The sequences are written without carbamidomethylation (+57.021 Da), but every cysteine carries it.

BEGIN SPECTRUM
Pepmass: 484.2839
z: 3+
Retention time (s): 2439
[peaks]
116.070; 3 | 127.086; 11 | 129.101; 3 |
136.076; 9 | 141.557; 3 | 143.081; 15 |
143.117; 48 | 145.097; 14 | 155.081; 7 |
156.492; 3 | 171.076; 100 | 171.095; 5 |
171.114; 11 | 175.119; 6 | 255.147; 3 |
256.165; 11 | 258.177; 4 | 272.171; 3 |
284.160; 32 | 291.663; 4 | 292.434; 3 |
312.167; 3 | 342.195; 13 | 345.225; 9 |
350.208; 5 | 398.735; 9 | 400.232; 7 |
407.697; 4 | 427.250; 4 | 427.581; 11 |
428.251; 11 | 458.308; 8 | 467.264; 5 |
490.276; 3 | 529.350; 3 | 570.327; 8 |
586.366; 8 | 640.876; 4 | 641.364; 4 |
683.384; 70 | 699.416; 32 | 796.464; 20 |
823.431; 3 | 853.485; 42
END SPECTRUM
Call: no confident match
Precursor neutral mass: 1449.830 Da

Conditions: Sampled organism(s): Homo sapiens. Recorded for this sample: material: intervertebral disc; clinical group: degenerative disc disease. The protease here was trypsin. Mass spectrometer: Q Exactive HF. Fragmentation method: HCD.